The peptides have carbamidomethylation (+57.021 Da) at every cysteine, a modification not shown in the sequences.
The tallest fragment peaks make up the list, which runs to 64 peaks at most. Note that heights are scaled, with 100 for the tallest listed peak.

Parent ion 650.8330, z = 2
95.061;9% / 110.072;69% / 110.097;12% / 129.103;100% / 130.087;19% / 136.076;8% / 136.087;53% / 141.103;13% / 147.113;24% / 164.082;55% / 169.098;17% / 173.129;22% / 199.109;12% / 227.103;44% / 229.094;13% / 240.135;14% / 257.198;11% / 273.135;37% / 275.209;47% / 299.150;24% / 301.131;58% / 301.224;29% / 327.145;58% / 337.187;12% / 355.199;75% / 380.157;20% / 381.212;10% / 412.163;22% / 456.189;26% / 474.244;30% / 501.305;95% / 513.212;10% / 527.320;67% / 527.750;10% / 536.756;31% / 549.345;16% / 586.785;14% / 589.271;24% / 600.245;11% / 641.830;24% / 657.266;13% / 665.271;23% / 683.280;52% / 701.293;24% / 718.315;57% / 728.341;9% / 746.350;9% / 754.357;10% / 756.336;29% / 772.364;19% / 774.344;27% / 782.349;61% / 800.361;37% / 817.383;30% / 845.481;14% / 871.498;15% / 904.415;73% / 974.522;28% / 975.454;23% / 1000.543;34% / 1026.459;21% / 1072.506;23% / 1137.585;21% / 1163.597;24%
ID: [+26.0157]-HYEGSTVPEKK (prob. 85%)
Theoretical neutral mass: 1299.6459 Da
Explained intensity: 55%
Cleavages seen: 9 of 10
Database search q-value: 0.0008
Neutral mass: 1299.651 Da
Stretches of unproven order: P8-E9
Marked peaks: 110.072 is immonium H, 129.103 is y1-18, 130.087 is y1-17, 136.076 is immonium Y, 136.087 is a1, 147.113 is y1, 164.082 is b1, 199.109 is internal-PE-28, 227.103 is internal-PE, 257.198 is y2-18, 275.209 is y2, 299.150 is a2, 327.145 is b2, 337.187 is internal-PEK-18, 355.199 is internal-PEK, 456.189 is b3, 501.305 is y4, 513.212 is b4, 600.245 is b5, 641.830 is p-18^2, 683.280 is b6-18, 701.293 is b6, 772.364 is a7, 782.349 is b7-18, 800.361 is b7, 845.481 is y8, 974.522 is y9, 1026.459 is b9, 1137.585 is y10

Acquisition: The sample was prepared from Ursus arctos arctos. Recorded for this sample: material: blood plasma (EDTA); extract: 50K MWCO filter permeate. Digestion of the proteins employed trypsin. These are HCD spectra acquired on Q Exactive HF.